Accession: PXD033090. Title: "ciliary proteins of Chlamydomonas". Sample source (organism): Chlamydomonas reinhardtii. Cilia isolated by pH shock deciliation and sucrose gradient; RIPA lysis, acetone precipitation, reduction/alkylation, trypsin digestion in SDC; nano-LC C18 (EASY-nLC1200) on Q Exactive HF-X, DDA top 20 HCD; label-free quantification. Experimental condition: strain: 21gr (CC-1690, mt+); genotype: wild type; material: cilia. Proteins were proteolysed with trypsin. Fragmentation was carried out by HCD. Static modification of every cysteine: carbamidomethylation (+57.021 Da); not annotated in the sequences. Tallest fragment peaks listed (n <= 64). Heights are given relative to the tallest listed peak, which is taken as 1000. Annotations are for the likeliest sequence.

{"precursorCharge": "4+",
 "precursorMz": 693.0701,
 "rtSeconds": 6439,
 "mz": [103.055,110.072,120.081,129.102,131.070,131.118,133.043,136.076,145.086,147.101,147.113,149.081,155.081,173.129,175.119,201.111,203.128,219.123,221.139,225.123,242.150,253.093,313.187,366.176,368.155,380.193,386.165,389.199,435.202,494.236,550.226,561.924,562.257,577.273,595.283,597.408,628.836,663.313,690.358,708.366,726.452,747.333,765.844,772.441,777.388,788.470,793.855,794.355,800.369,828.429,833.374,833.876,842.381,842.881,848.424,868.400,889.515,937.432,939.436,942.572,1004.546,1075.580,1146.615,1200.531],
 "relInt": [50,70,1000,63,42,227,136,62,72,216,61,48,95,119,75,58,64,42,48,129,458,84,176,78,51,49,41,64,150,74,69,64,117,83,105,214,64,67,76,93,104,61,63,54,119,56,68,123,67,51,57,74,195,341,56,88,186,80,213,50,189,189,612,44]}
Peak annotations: y_1 +K = 147.113, y_3 +CQ = 435.202, y_4 +D = 550.226, y_5 +L = 663.313, y_6 +H = 800.369, y_7 +H = 937.432, y_14++ = 793.855, y_15++ +P = 842.381, y_15+++ = 561.924, b_2 +DH = 253.093, b_3 +L = 366.176, b_4 +Q = 494.236, b_5 +T = 595.283, b_6 +L = 708.366, b_7 +C = 868.400, b_8 +A = 939.436, y_1-H2O = 129.102, y_15-H2O++ = 833.374, b_5-H2O = 577.273, b_6-H2O = 690.358, int(PGSGS) = 386.165, H immonium = 110.072, F immonium = 120.081, C(cam) immonium = 133.043, y_15+++ iso1 = 562.257, y_14++ iso1 = 794.355, y_15-H2O++ iso1 = 833.876, y_15++ iso1 = 842.881
Assignment: DHLQTLCAFPGSGSVFDHHLDCQK
Probability correct: 99%
Theoretical neutral mass: 2768.2435 Da
Precursor error: +2.8 ppm
Bond coverage: 15 of 23
Source protein: AAA+ ATPase domain-containing protein (CHLRE_14g627576v5, A0A2K3CYE9)
Neutral mass: 2768.251 Da
Order taken from the database: D1-H2, G11-D17, C22-Q23